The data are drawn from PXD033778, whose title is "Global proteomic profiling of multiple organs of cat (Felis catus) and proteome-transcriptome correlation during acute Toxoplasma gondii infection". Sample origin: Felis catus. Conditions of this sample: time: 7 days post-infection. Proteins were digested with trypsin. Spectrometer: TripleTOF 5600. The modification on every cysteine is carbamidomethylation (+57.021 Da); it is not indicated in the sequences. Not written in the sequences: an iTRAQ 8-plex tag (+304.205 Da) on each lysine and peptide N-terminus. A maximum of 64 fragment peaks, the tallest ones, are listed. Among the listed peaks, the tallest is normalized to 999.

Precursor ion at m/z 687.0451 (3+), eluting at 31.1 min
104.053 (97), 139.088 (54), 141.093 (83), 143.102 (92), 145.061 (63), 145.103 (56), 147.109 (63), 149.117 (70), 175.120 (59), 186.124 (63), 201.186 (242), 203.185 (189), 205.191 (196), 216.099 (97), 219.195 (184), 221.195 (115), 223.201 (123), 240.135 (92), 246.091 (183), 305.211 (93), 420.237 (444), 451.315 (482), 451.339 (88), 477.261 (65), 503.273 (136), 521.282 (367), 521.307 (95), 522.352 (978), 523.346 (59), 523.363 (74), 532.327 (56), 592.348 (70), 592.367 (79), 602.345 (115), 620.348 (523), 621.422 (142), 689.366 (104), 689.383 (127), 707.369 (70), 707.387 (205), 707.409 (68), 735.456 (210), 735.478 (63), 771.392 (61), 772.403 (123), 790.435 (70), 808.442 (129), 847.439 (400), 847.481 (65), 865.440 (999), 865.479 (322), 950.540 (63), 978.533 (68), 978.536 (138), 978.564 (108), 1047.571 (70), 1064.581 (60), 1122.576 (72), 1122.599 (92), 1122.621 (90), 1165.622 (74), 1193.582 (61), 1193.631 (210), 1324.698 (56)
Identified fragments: y2 (522.352), b3 (620.348), y1 (451.315), b1 (420.237), b6-H2O (847.439), b2 (521.282), y4 (735.456), b10 (1193.631), b4 (707.387), int. MN (246.091), y3 (621.422), b7 (978.536), b2-H2O (503.273), b5 (808.442), b4-H2O (689.383), b3-H2O (602.345), Imm-M (104.053), cleaved tag (305.211), b9 (1122.599), a3 (592.367), b5-H2O (790.435), b8-H2O (1047.571), a7 (950.540), int. SG (145.061), y8-NH3 (1064.581), b11 (1324.698)
Suggested sequence: DTVSTGLSGAMNVAK - confident
Modified residues: only the fixed ones | Mass error: -5.1 ppm | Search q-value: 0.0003 | From protein: Perilipin 4 (PLIN4, A0ABI8ARC9) | Observed mass: 2058.113 Da | Order taken from the database: G6-L7, S8-G9